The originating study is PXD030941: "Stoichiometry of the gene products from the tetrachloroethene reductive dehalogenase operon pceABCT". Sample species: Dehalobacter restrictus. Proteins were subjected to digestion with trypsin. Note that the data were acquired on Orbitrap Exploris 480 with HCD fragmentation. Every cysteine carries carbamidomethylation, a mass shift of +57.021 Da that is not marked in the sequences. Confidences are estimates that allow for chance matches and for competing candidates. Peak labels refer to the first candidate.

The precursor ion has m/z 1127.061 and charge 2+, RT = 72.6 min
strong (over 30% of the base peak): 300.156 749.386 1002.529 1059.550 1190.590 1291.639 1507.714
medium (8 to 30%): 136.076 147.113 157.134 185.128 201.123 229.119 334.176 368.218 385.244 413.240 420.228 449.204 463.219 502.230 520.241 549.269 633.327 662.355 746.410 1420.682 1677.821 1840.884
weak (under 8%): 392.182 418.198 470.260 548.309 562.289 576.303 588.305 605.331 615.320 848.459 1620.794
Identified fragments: y1 = 147.113 | y3 = 420.228 | y4 = 549.269 | y5 = 662.355 | y6 = 749.386 | y7 = 848.459 | y9 = 1002.529 | y10 = 1059.550 | y11 = 1190.590 | y12 = 1291.639 | y13 = 1420.682 | y14 = 1507.714 | y15 = 1620.794 | y16 = 1677.821 | y17 = 1840.884 | b2 = 185.128 | b3 = 300.156 | b4 = 413.240 | b5 = 576.303 | b6 = 633.327 | b7 = 746.410 | b6-H2O = 615.320 | a2 = 157.134 | a4 = 385.244 | a5 = 548.309 | a6 = 605.331 | LS internal = 201.123 | LD internal = 229.119 | IYG internal = 334.176 | DIY internal = 392.182 | DIYG internal = 449.204 | Y immonium = 136.076
Top hit: ALDIYGLSETMGPGVSLECLK
Match probability: 99%
Intensity explained: 91%; Bond coverage: 17 of 20; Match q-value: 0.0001; Taxon: Dehalobacter restrictus; Neutral mass: 2252.107 Da; Stretches of unproven order: A1-L2, P13-G14, C19-L20